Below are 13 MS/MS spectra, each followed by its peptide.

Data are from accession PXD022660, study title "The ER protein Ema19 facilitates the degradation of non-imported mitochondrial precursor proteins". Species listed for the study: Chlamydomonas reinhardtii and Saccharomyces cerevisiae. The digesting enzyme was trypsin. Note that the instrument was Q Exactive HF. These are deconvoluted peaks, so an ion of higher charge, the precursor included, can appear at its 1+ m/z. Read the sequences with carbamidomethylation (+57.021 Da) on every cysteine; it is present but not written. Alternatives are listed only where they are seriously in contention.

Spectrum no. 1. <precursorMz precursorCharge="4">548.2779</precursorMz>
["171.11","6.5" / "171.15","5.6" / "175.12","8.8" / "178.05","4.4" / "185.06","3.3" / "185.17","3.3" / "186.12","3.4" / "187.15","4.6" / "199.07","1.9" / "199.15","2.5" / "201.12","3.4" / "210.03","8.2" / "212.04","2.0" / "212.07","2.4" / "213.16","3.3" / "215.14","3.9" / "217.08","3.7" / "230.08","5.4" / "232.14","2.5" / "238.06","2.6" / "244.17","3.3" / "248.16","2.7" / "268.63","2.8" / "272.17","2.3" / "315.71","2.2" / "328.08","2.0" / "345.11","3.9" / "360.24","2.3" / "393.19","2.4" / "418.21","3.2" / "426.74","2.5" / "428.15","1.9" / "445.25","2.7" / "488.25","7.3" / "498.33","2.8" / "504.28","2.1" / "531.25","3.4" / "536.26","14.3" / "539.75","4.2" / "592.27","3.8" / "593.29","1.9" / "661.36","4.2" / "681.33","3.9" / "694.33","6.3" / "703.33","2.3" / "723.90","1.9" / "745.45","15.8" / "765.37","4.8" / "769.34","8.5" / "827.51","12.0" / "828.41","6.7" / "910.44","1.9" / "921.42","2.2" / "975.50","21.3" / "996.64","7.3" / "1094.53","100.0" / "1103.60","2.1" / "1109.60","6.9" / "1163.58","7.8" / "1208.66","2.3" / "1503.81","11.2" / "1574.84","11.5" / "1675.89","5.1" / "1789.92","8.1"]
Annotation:
694.33: y6
765.37: y7 +A
975.50: y9 +PL
488.25: y9^2+
1103.60: y10 +K
723.90: y14^2+
1503.81: y15 +G
1574.84: y16 +A
1675.89: y17 +T
171.11: b2 +AV
Assignment: AVDNDTAGSAGKKPLATESTEK (confidence 90%)
Modified residues: none; Organism: Saccharomyces cerevisiae

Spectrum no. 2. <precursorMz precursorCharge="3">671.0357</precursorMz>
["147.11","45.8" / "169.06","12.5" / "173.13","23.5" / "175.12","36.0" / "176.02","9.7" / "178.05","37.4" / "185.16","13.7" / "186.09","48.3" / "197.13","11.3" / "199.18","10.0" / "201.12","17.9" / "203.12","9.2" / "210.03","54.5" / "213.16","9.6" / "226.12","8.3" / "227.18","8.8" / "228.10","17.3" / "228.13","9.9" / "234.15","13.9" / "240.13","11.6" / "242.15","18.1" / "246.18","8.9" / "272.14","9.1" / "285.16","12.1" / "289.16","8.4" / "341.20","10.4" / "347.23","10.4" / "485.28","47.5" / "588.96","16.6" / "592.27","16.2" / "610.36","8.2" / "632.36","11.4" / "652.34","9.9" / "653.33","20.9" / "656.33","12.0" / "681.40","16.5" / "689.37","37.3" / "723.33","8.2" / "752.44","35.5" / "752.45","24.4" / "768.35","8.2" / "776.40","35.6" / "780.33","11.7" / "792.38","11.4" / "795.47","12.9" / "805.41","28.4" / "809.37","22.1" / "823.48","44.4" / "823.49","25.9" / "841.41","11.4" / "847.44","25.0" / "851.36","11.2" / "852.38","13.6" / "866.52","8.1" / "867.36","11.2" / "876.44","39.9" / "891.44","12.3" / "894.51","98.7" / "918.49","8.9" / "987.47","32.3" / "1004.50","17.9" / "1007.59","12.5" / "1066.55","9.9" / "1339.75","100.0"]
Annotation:
147.11: y1 +K
234.15: y2 +S
347.23: y3 +I
805.41: y7
876.44: y8 +A
1004.50: y9 +Q
610.36: b6
681.40: b7 +A
341.20: b7^2+
752.44: b8 +A
823.48: b9 +A
894.51: b10 +A
1007.59: b11 +L
987.47: y9-NH3
866.52: a10
285.16: internal AAAA
Assignment: VRPGSIAAAALQANQTDISK (confidence 99%)
Modified residues: none; Organism: Saccharomyces cerevisiae

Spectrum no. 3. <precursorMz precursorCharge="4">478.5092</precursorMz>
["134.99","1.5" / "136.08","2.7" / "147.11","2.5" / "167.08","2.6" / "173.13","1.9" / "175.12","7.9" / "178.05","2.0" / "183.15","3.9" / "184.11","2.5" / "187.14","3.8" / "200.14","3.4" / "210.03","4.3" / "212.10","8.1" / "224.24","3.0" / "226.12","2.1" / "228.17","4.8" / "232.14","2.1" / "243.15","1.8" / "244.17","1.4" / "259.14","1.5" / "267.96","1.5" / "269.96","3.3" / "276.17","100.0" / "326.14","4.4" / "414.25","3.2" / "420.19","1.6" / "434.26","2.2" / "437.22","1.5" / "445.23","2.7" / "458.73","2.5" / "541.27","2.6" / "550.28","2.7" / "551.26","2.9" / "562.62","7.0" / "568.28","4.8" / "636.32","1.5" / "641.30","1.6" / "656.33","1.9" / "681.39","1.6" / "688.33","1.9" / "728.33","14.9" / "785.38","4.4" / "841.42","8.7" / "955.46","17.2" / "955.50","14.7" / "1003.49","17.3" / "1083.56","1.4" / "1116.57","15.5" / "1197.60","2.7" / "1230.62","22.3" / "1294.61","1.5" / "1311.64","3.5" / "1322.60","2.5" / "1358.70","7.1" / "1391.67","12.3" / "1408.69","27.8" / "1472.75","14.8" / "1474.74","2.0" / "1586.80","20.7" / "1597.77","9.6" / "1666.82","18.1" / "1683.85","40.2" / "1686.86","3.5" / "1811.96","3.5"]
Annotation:
175.12: y1 +R
276.17: y2 +T
458.73: y8^2+
1003.49: y9 +S
1116.57: y10 +I
1230.62: y11 +N
1358.70: y12 +K
1472.75: y13 +N
1586.80: y14 +N
1683.85: y15 +P
1811.96: y16 +K
228.17: b2 +VK
259.14: y2-NH3
541.27: y5-H2O
550.28: y10-NH3^2+
785.38: y14-NH3^2+
1666.82: y15-NH3
184.11: internal PN-CO
212.10: internal PN
243.15: internal NK
326.14: internal PNN
568.28: internal PNNKN
Assignment: VKPNNKNISSNRPADTR (confidence 99%)
Modified residues: none; Organism: Saccharomyces cerevisiae

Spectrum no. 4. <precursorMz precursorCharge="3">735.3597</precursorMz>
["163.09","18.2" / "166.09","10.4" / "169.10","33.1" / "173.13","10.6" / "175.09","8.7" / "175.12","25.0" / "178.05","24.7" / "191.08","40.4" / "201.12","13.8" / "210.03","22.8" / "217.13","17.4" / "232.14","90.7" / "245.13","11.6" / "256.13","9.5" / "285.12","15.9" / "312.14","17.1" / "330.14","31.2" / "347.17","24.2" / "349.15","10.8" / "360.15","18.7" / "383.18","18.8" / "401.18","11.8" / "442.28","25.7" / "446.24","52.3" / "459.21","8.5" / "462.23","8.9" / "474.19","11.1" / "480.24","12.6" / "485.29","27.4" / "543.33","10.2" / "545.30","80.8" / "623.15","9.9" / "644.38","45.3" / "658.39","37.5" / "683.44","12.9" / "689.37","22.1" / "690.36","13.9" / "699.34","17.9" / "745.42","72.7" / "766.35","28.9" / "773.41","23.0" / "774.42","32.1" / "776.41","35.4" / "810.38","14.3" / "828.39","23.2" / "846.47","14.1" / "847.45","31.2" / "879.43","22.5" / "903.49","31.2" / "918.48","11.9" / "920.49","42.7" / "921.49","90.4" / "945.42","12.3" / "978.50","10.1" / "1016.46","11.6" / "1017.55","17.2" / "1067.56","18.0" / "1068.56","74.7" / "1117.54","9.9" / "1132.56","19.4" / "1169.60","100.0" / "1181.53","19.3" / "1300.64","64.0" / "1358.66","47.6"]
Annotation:
175.12: y1 +R
232.14: y2 +G
347.17: y3 +D
446.24: y4 +V
545.30: y5 +V
658.39: y6 +L
745.42: y7 +S
846.47: y8 +T
903.49: y9 +G
1132.56: y11 +DN
699.34: b7
828.39: b8 +E
330.14: y3-NH3
1358.66: y13-H2O
810.38: b8-H2O
175.09: a2
256.13: internal GPT
360.15: internal PFD
Assignment: MAQGPTLEPFDNGTSLVVDGR (confidence 99%)
Modified residues: none; Organism: Saccharomyces cerevisiae

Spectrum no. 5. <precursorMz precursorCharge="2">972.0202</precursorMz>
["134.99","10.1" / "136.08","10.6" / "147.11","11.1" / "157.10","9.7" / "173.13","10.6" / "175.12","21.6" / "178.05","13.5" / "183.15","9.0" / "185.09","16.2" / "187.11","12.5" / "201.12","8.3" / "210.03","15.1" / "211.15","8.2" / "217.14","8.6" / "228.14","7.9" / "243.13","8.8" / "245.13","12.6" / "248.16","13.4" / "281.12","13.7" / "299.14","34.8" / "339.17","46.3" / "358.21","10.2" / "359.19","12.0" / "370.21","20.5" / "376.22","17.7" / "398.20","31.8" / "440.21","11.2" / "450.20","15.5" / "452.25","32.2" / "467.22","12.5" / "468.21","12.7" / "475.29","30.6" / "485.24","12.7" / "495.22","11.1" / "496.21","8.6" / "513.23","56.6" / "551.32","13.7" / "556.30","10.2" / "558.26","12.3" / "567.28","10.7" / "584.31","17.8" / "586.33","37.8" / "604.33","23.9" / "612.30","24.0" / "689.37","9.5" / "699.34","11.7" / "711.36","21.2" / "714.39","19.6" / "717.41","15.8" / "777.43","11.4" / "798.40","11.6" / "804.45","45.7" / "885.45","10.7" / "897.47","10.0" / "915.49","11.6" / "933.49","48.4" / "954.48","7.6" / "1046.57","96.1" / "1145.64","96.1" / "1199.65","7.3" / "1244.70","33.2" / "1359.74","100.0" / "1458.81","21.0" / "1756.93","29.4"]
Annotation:
147.11: y1 +K
248.16: y2 +T
376.22: y3 +Q
475.29: y4 +V
604.33: y5 +E
717.41: y6 +L
804.45: y7 +S
933.49: y8 +E
1046.57: y9 +L
1145.64: y10 +V
1244.70: y11 +V
1359.74: y12 +D
1458.81: y13 +V
1756.93: y16 +PSN
187.11: b2 +VS
485.24: b5 +PSN
584.31: b6 +V
699.34: b7 +D
798.40: b8 +V
897.47: b9 +V
358.21: y3-H2O
359.19: y3-NH3
915.49: y8-H2O
467.22: b5-H2O
468.21: b5-NH3
567.28: b6-NH3
157.10: internal SP-CO
173.13: internal SL-CO
185.09: internal SP
201.12: internal SL
228.14: internal VQ
243.13: internal LE
281.12: internal PSN-H2O
299.14: internal PSN
398.20: internal PSNV
513.23: internal PSNVD
612.30: internal PSNVDV
Assignment: VSPSNVDVVLESLEVQTK (confidence 99%)
Modified residues: none; Organism: Saccharomyces cerevisiae

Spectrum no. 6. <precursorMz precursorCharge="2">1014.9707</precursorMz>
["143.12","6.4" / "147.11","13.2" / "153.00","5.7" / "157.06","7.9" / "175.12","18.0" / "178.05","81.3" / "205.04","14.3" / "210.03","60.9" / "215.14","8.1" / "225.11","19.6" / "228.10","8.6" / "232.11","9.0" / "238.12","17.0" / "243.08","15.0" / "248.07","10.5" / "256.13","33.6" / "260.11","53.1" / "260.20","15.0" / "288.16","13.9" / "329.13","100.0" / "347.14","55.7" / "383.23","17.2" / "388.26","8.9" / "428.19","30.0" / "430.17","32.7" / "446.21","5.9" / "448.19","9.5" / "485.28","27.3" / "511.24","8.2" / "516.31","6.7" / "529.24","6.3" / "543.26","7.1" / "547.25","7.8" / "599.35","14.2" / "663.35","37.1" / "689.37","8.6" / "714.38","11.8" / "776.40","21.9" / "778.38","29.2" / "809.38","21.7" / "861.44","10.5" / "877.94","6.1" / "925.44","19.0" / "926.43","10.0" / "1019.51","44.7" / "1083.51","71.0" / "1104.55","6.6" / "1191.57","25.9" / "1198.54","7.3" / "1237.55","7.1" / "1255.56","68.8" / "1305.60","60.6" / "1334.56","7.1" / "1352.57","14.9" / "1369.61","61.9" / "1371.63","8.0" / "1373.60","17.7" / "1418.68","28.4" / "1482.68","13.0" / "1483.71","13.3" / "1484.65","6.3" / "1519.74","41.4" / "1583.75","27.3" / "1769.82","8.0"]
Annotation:
147.11: y1 +K
260.20: y2 +L
388.26: y3 +Q
516.31: y4 +Q
663.35: y5 +M[+15.9949]
778.38: y6 +D
925.44: y7 +F
1083.51: y9 +GT
1198.54: y10 +D
1255.56: y11 +G
1369.61: y12 +N
1482.68: y13 +L
1583.75: y14 +T
1769.82: y16 +SV
260.11: b2 +VC
347.14: b3 +S
446.21: b4 +V
547.25: b5 +T
599.35: y5-CH4SO
714.38: y6-CH4SO
1191.57: y11-CH4SO
1237.55: y11-H2O
1305.60: y12-CH4SO
1352.57: y12-NH3
1418.68: y13-CH4SO
1519.74: y14-CH4SO
329.13: b3-H2O
428.19: b4-H2O
529.24: b5-H2O
232.11: a2
215.14: internal TL
248.07: internal CS
288.16: internal SVT
448.19: internal CSVT
Assignment: VCSVTLNGDGTFDM[+15.9949]QQLK (confidence 99%)
Modified residues: oxidation on M14; Organism: Saccharomyces cerevisiae

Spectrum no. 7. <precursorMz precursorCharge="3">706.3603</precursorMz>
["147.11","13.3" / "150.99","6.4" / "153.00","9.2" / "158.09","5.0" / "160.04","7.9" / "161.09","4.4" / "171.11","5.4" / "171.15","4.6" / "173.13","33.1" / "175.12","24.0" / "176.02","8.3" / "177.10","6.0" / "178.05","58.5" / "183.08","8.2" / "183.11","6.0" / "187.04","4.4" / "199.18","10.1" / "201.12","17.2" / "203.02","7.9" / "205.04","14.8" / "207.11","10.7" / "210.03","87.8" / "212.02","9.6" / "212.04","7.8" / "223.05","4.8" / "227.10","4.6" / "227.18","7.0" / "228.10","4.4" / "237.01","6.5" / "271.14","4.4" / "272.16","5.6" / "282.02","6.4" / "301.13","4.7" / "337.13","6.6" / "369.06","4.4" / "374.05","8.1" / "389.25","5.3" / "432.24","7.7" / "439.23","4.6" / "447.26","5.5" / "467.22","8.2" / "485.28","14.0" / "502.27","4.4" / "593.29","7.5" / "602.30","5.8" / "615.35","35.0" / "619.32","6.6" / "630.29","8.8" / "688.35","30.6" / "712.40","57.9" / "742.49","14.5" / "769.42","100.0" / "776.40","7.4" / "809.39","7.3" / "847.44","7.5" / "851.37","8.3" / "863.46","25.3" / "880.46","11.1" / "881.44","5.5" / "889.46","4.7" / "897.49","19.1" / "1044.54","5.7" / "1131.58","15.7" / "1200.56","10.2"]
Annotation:
175.12: y1 +R
389.25: y3 +TL
615.35: y5 +PE
712.40: y6 +P
769.42: y7 +G
1044.54: y9 +FQ
1131.58: y10 +S
201.12: b2 +SL
467.22: b4 +EH
630.29: b5 +Y
158.09: y1-NH3
880.46: y8-NH3
183.11: b2-H2O
173.13: a2
439.23: a4
Assignment: SLEHYDKLSFQGPPETLR (confidence 99%)
Modified residues: none; Organism: Saccharomyces cerevisiae

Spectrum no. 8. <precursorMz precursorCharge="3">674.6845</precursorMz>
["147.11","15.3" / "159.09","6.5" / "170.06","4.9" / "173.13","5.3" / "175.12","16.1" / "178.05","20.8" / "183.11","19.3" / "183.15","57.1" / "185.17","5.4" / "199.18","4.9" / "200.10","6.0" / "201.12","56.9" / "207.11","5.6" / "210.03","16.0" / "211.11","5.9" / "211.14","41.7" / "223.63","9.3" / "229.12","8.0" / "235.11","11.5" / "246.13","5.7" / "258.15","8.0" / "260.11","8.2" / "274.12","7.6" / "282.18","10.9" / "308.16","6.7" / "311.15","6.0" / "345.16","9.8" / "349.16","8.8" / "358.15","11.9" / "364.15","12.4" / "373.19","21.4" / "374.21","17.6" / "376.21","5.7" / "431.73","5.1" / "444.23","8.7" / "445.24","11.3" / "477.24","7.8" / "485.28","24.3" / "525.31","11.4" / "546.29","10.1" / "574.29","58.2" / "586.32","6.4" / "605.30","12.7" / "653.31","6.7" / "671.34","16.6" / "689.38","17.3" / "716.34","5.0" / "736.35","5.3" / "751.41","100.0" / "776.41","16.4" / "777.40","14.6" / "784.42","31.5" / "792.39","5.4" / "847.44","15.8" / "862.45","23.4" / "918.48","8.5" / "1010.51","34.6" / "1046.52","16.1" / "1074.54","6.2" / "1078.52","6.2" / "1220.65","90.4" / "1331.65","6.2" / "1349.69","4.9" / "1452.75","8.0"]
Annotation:
147.11: y1 +K
525.31: y4 +HLQ
751.41: y6 +PE
376.21: y6^2+
1010.51: y8 +MQ
1220.65: y10 +PI
1349.69: y11 +E
792.39: y13^2+ +YA
229.12: b2 +EV
258.15: y2-NH3
862.45: y7-NH3
431.73: y7-NH3^2+
211.11: b2-H2O
308.16: b3-H2O
201.12: a2
373.19: internal IMQ
374.21: internal PLY
445.24: internal PLYA
574.29: internal PLYAE
605.30: internal PEHLQ
671.34: internal PLYAEP
Assignment: EVPLYAEPIMQPEHLQK (confidence 99%)
Modified residues: none; Organism: Saccharomyces cerevisiae

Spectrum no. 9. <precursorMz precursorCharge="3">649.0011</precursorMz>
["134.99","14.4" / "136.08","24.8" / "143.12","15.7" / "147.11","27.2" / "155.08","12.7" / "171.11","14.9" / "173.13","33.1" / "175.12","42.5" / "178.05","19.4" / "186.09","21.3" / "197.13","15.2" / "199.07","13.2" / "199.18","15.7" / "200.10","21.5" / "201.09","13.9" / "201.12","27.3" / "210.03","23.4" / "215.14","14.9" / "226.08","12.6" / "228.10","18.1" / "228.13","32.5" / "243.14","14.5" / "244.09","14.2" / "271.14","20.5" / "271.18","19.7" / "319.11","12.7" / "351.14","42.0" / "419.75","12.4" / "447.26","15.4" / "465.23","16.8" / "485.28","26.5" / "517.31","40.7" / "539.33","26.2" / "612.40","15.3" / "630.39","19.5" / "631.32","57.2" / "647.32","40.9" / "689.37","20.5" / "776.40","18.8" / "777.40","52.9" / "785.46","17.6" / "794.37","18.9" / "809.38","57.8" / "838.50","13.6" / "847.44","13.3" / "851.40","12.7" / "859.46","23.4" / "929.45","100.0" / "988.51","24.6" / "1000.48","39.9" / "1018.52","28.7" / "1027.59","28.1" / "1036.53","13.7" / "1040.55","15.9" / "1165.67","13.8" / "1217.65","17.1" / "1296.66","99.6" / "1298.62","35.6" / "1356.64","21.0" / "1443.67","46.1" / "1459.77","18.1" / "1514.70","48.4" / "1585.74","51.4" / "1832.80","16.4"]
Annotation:
175.12: y1 +R
517.31: y4 +TIQ
630.39: y5 +I
859.46: y7 +ND
988.51: y8 +E
1217.65: y10 +TK
1459.77: y12 +EL
244.09: b2 +QD
226.08: b2-H2O
Assignment: QDIEELTKENDITIQR (confidence 90%)
Modified residues: none; Organism: Saccharomyces cerevisiae

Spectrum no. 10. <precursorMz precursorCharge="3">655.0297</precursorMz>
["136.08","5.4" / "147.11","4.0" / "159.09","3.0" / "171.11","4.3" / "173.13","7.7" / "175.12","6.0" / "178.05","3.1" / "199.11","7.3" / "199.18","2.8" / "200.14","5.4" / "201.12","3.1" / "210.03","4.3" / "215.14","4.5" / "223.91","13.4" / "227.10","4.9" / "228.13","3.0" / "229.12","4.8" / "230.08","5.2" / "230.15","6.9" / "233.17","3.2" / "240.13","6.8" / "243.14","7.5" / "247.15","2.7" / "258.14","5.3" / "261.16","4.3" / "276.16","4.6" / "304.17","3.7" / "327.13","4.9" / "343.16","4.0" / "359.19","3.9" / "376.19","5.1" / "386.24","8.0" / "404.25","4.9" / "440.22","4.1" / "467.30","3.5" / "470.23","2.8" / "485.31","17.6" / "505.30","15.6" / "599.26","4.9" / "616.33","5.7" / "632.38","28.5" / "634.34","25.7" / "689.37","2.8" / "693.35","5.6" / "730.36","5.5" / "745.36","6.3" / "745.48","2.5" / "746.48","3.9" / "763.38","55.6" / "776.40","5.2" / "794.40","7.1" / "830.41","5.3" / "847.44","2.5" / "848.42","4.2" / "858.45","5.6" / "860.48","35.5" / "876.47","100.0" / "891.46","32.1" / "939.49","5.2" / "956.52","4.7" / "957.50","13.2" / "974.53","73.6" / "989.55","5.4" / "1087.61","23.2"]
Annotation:
147.11: y1 +K
276.16: y2 +E
404.25: y3 +K
505.30: y4 +T
634.34: y5 +E
763.38: y6 +E
876.47: y7 +L
989.55: y8 +I
386.24: b4
485.31: b5 +V
632.38: b6 +F
860.48: b8 +LD
974.53: b9 +N
1087.61: b10 +I
258.14: y2-H2O
616.33: y5-H2O
745.36: y6-H2O
858.45: y7-H2O
467.30: b5-H2O
956.52: b9-H2O
957.50: b9-NH3
173.13: internal TV-CO
200.14: internal NI-CO
201.12: internal TV
215.14: internal LE-CO
228.13: internal NI
229.12: internal LD
230.08: internal DN
230.15: internal TK
233.17: internal FL-CO
243.14: internal LE
261.16: internal FL
343.16: internal LDN
359.19: internal ETK
376.19: internal FLD
Assignment: KGTVVFLDNILEETKEK (confidence 99%)
Modified residues: none; Organism: Saccharomyces cerevisiae

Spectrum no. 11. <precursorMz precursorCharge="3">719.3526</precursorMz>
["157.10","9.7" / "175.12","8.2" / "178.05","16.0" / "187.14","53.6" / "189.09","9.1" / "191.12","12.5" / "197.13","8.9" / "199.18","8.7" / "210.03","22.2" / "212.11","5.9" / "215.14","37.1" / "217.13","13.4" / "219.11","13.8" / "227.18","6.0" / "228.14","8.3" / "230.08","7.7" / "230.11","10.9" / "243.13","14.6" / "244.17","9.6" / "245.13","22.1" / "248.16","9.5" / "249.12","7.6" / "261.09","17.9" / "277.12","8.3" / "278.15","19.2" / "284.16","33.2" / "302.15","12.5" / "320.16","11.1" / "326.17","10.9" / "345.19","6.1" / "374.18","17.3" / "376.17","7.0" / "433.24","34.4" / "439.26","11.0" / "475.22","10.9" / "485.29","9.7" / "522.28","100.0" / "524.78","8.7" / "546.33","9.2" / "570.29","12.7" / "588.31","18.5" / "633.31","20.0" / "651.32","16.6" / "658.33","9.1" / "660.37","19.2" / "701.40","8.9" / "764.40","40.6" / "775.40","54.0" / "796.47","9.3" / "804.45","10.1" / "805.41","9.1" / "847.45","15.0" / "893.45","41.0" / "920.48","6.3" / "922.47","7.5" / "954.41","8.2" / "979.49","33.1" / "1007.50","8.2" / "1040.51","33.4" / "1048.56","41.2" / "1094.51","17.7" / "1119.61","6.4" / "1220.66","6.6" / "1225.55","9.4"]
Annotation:
278.15: y2 +MK
522.28: y4 +PF
651.32: y5 +E
764.40: y6 +L
893.45: y7 +E
1040.51: y8 +F
189.09: b2 +ST
633.31: y5-H2O
284.16: b3-H2O
376.17: internal PFM
Assignment: STILETLDNEFELEPFMK (confidence 90%)
Modified residues: none; Organism: Saccharomyces cerevisiae

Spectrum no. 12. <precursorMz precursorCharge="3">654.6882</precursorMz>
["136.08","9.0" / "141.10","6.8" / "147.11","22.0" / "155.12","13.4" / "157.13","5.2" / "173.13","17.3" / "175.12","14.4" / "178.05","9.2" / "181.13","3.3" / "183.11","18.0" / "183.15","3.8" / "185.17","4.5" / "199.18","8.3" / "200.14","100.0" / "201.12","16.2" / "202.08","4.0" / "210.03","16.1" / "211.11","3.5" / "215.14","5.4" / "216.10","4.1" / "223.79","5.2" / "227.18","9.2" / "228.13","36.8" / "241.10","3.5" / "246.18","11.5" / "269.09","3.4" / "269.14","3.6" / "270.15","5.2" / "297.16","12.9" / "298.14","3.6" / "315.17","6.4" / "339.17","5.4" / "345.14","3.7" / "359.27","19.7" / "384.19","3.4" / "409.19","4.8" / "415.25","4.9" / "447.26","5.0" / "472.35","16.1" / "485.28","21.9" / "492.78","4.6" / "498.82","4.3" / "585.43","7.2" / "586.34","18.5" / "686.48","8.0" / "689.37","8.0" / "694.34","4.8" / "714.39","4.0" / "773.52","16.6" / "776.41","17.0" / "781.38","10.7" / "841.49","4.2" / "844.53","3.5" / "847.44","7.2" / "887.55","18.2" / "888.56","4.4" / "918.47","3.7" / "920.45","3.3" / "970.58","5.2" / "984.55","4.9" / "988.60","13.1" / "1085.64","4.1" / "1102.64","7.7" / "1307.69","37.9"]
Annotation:
147.11: y1 +K
246.18: y2 +V
359.27: y3 +L
472.35: y4 +I
585.43: y5 +I
686.48: y6 +T
773.52: y7 +S
887.55: y8 +N
988.60: y9 +T
1102.64: y10 +N
228.13: b2 +NI
315.17: b3 +S
970.58: y9-H2O
1085.64: y10-NH3
586.34: y11-H2O^2+
211.11: b2-NH3
297.16: b3-H2O
298.14: b3-NH3
200.14: a2
173.13: internal IS-CO
183.11: internal IS-H2O
199.18: internal II-CO
201.12: internal IS
202.08: internal SN
215.14: internal TI
216.10: internal NT
227.18: internal II
415.25: internal STII
Assignment: NISLSSNGSNTNSTIILVK (confidence 99%)
Modified residues: none; Organism: Saccharomyces cerevisiae

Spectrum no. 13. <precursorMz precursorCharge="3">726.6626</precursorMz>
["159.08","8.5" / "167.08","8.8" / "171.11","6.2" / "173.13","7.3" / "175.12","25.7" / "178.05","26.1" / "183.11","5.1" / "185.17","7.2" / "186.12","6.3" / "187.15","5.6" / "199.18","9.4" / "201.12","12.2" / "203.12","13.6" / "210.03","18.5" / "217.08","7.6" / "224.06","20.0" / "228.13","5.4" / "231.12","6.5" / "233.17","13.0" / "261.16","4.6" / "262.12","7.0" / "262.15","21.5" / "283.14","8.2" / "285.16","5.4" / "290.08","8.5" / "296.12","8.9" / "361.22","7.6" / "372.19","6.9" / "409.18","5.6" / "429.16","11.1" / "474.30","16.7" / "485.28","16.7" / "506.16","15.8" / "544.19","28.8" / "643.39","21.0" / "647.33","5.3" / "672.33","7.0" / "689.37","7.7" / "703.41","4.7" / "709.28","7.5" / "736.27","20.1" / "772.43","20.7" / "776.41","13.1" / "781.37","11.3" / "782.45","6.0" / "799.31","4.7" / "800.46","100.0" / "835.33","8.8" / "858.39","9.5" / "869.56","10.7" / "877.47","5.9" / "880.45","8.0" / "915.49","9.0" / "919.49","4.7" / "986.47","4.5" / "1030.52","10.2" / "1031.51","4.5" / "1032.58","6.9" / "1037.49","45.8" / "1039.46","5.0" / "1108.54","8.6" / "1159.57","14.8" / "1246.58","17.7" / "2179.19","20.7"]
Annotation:
175.12: y1 +R
262.15: y2 +S
361.22: y3 +V
474.30: y4 +L
703.41: y6 +TQ
800.46: y7 +P
915.49: y8 +D
1030.52: y9 +D
1159.57: y10 +E
1246.58: y11 +S
672.33: y12^2+ +P
231.12: b2 +MV
736.27: b6
835.33: b7 +V
782.45: y7-H2O
203.12: a2
429.16: internal PSED
506.16: internal CETD
544.19: internal PSEDD
Assignment: MVCETDVPSEDDPTQLVSR (confidence 99%)
Modified residues: only the fixed ones; Organism: Saccharomyces cerevisiae